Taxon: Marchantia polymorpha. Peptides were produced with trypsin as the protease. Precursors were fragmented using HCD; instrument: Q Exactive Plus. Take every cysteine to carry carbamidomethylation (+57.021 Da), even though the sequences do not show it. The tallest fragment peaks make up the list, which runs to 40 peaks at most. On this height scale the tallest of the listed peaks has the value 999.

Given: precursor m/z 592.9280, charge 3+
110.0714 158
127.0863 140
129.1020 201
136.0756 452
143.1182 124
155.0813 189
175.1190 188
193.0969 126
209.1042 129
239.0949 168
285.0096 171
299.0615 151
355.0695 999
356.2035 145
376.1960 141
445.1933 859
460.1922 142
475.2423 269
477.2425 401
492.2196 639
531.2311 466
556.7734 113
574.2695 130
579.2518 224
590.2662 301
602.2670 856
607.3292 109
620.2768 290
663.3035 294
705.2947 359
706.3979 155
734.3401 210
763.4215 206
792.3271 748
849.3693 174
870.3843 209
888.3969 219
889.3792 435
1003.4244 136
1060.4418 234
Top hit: EPGHGAAPGGGPSDDNWR
Match probability: 99%
Lower-ranked matches: nothing close
PTMs: none
Chemical formula: C74H105N25O27
Calculated monoisotopic mass: 1775.7612 Da
Mass error: +0.6 ppm
Share of listed intensity explained: 55%
Bond coverage: 9 of 17
Protein's organism: Marchantia polymorpha
Fragment ions: H immonium 110.0714; int. PG-CO 127.0863; int. PG 155.0813; y1 175.1190; y7++ 445.1933; b5-H2O 460.1922; y3 475.2423; b6-H2O 531.2311; y11++ 579.2518; y4 590.2662; b7-H2O 602.2670; b7 620.2768; y5 705.2947; y6 792.3271; b11-H2O 870.3843; b11 888.3969; y7 889.3792; y9 1003.4244; y10 1060.4418
Looks chimeric with: AQRPPGVGYDAADTGSGR (3+, m/z 592.29): b3 356.2035; y4 376.1960; y5 477.2425; b6 607.3292; y7 663.3035; b7 706.3979; y8 734.3401; b8 763.4215; y9 849.3693